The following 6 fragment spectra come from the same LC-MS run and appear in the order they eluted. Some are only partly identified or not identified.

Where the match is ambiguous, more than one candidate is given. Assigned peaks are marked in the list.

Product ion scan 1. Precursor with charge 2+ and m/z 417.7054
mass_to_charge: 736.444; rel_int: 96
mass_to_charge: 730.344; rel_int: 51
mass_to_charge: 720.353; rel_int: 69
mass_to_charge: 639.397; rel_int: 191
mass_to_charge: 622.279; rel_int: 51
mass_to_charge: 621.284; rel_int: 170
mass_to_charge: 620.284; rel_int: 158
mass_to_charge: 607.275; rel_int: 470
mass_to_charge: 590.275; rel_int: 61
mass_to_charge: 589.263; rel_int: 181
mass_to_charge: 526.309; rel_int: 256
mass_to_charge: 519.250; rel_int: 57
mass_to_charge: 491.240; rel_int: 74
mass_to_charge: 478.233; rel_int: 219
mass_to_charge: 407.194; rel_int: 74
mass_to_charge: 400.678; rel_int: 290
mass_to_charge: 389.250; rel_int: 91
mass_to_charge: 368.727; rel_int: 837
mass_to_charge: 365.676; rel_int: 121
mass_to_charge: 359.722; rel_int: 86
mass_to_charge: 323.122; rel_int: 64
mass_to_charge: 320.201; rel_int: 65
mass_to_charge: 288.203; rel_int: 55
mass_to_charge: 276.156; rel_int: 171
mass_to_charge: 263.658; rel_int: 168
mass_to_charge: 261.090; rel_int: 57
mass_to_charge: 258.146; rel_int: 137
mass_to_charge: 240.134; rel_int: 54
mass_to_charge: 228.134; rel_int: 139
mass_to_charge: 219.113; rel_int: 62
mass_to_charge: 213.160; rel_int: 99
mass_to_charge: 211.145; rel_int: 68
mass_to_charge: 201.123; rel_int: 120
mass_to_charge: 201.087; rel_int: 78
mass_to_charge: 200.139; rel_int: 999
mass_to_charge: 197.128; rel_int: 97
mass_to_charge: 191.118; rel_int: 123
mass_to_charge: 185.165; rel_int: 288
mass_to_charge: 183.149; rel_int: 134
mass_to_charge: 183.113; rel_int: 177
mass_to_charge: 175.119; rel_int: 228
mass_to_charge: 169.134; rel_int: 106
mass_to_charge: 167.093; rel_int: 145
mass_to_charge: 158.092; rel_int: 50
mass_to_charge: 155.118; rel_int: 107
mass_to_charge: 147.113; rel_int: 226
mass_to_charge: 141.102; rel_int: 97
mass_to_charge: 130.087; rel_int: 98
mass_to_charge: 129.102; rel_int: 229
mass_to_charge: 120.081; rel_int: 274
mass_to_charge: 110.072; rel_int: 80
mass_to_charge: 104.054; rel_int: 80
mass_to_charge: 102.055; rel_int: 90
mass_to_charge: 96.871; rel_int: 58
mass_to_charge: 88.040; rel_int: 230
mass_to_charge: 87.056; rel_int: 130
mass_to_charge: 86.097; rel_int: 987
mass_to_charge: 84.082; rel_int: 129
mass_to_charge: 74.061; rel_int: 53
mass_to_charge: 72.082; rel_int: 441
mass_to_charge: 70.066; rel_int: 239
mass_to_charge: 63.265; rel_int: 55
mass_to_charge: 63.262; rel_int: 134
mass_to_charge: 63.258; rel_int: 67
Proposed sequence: not identified

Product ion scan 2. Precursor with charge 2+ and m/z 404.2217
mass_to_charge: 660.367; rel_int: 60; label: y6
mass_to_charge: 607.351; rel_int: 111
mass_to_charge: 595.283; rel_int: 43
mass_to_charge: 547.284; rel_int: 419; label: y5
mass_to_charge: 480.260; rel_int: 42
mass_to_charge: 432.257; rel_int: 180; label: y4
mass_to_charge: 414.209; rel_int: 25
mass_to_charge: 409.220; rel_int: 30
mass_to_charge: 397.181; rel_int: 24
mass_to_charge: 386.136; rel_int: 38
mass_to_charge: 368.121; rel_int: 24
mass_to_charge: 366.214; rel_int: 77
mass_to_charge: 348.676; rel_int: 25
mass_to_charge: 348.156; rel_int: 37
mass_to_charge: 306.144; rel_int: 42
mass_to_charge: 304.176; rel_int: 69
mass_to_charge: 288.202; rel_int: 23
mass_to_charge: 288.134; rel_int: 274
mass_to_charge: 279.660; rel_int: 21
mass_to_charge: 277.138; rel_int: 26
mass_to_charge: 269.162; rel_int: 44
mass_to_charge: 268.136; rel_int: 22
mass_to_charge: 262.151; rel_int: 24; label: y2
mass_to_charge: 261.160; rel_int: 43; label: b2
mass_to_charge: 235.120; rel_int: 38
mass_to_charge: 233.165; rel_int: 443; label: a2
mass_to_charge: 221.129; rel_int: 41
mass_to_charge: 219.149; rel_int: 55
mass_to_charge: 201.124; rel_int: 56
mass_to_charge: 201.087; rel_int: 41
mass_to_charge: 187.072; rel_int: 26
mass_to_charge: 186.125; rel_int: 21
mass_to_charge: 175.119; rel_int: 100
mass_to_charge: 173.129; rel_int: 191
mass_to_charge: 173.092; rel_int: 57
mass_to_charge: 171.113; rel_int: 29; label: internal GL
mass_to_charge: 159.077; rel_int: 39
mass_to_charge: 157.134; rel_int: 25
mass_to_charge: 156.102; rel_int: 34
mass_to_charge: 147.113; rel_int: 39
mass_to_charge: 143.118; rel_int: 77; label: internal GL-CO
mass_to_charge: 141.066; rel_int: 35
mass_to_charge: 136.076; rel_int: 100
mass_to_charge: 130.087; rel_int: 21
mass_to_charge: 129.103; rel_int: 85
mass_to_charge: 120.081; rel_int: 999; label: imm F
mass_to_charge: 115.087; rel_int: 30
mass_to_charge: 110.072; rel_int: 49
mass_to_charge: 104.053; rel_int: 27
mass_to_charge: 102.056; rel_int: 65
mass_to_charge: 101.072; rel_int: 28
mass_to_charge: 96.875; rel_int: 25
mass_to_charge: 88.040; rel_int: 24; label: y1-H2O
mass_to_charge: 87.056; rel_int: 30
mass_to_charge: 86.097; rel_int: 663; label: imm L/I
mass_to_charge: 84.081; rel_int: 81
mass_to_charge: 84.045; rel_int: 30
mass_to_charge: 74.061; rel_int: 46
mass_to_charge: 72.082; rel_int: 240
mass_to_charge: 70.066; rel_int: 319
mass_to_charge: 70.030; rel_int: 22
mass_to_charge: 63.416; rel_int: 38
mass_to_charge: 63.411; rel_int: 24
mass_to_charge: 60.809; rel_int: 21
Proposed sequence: FIDGLRS, tentative

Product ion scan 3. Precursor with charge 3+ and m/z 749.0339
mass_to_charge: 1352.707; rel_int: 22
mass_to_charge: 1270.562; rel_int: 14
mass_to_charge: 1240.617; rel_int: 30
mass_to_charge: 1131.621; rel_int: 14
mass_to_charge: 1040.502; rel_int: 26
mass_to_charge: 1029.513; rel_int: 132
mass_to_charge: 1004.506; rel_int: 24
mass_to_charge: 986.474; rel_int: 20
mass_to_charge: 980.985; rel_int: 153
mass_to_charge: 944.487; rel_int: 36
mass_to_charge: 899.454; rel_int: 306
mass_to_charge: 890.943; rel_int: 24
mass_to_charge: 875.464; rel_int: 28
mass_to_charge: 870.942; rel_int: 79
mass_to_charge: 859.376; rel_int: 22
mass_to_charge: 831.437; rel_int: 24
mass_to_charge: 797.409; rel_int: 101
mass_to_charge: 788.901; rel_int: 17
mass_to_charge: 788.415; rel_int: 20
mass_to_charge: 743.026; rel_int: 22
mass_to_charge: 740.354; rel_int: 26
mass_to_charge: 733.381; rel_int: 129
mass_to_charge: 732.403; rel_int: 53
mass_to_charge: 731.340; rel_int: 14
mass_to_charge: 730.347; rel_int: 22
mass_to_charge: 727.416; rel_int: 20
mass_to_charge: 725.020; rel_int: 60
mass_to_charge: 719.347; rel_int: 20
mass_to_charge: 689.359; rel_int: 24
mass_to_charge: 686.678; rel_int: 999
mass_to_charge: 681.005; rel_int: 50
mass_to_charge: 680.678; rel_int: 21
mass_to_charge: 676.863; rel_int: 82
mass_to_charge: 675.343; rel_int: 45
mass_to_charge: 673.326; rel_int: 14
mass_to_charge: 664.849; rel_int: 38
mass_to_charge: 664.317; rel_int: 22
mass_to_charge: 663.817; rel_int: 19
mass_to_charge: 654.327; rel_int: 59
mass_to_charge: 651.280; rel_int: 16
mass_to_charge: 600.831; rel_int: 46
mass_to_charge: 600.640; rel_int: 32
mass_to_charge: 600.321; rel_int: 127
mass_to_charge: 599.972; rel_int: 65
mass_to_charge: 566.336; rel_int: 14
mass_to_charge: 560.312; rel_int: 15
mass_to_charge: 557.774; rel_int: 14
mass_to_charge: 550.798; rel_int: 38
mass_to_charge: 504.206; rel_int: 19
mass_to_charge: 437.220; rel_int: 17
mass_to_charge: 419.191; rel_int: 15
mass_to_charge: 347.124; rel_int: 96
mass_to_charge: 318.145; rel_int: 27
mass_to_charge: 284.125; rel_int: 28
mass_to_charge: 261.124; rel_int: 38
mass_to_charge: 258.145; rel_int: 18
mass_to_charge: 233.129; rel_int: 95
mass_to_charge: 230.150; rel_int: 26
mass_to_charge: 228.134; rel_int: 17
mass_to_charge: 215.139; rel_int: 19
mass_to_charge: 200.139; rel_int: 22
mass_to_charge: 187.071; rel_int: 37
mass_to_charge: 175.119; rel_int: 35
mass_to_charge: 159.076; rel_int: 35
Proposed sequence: not identified

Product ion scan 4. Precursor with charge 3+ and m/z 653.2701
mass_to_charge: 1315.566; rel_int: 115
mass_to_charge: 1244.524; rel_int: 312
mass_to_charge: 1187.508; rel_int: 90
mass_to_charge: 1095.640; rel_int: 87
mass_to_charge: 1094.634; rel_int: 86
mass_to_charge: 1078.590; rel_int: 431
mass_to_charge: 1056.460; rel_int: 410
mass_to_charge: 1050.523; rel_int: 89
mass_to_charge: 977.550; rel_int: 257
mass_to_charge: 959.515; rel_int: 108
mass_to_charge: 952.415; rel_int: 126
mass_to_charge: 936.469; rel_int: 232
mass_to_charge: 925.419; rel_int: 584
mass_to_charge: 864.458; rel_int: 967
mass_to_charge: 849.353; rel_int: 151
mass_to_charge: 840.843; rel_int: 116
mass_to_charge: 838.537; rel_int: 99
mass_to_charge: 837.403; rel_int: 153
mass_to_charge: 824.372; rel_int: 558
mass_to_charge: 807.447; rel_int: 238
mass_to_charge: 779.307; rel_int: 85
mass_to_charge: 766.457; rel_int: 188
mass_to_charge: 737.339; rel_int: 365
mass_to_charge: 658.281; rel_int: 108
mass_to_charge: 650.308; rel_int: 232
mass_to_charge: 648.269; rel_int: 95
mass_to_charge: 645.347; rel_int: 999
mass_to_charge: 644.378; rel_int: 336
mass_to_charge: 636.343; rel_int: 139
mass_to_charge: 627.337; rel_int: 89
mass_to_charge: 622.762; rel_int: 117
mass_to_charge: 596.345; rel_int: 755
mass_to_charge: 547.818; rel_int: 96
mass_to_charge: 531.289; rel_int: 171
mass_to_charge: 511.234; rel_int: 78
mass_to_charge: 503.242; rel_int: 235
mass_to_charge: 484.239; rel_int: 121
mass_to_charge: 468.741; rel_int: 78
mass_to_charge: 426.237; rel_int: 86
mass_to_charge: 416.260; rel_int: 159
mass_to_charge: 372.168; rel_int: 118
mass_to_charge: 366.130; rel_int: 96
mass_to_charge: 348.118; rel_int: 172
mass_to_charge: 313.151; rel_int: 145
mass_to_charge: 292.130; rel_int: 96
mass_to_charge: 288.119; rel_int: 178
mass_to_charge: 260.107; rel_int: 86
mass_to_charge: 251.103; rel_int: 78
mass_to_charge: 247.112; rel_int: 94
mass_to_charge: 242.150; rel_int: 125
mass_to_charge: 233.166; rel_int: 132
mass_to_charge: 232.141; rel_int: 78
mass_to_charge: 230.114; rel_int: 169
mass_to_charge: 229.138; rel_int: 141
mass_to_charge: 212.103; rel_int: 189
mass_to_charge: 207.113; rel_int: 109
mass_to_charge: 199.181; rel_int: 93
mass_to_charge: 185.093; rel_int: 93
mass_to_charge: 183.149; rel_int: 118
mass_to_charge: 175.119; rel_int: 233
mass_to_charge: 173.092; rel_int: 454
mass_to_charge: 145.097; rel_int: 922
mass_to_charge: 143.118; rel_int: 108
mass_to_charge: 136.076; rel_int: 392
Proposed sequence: no confident match

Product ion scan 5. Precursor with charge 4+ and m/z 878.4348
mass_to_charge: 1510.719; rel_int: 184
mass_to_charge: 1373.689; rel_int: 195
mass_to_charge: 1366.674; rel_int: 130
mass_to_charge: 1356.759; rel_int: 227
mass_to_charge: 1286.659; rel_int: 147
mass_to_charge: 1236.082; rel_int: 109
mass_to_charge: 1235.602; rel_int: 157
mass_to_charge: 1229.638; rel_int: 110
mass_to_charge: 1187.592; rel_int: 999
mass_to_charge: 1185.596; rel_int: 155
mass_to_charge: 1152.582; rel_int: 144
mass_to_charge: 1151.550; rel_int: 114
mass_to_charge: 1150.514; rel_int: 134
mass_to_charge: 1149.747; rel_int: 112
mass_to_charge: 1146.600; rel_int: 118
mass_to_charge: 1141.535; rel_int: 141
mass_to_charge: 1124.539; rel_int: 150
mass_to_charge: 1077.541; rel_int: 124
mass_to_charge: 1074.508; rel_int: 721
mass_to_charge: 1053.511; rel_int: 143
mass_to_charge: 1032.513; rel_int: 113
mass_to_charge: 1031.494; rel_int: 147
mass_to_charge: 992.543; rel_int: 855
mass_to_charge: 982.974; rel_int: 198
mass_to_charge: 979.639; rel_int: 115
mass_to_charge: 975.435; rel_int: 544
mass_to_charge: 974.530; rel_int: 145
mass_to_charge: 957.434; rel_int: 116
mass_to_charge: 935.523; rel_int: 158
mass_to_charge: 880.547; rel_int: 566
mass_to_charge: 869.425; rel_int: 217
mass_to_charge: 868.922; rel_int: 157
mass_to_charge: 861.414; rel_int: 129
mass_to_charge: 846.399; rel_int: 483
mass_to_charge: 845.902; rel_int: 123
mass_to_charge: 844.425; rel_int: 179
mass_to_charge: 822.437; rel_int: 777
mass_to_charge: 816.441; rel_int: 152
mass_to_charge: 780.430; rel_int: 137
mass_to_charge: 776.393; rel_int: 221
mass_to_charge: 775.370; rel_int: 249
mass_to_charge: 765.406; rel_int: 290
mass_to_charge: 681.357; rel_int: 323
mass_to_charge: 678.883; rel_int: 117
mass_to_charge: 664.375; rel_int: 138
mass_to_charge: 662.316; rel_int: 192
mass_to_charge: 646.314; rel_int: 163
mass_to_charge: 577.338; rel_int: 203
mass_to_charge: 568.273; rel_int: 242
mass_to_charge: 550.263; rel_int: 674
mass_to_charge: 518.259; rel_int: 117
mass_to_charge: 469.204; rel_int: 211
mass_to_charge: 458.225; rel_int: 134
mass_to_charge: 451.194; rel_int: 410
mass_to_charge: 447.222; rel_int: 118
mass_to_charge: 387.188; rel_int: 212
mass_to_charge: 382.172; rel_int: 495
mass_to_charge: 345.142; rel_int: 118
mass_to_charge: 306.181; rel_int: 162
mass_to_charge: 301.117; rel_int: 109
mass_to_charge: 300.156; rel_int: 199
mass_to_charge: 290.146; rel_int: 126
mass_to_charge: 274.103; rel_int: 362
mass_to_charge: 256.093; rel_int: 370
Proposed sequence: unassigned

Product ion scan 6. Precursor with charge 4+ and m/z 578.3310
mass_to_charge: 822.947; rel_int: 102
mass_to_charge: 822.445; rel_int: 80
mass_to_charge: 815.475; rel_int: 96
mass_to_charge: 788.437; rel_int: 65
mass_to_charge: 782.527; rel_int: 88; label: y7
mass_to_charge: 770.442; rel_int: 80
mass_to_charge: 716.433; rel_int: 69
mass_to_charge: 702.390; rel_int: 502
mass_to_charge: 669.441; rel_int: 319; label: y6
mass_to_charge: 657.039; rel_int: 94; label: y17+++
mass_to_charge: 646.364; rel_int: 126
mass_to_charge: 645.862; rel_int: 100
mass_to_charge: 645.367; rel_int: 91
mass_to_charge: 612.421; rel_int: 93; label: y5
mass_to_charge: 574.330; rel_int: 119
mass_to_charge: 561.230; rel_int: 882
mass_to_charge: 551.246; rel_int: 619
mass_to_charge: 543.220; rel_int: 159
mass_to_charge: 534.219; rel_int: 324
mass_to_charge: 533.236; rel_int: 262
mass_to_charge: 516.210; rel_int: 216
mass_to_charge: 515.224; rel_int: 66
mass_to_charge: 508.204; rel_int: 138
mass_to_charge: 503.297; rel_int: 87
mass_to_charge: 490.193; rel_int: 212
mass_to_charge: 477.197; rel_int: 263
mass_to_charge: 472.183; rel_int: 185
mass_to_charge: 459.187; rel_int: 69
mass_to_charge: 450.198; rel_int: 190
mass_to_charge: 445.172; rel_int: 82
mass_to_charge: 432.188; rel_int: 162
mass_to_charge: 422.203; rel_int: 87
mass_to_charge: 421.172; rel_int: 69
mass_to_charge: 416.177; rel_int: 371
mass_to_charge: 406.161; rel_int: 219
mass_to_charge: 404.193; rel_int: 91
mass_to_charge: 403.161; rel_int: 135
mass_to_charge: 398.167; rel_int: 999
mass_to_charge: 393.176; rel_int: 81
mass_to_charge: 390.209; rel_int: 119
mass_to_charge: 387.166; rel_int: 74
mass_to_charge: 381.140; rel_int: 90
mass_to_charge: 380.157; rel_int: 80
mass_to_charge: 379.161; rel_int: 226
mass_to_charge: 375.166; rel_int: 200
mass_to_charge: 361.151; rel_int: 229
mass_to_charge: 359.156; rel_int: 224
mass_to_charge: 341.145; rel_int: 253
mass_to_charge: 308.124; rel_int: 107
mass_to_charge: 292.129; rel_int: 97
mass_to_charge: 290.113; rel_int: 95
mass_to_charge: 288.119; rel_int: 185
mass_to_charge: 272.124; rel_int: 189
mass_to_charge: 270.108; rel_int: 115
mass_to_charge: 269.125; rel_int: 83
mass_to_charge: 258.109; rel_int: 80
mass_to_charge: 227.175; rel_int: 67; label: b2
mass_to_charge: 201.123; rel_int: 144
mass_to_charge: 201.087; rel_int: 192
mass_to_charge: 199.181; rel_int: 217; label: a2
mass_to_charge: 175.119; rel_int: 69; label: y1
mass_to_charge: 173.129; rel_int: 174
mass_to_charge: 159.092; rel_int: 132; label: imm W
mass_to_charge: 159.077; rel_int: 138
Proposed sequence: LLDPDELHPLAQWLGPVLKR, leaning

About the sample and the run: Sample conditions: organism: Synechococcus; treatment: cyanophage infection. Peptides were generated by digestion with trypsin. Acquired on Q Exactive with HCD.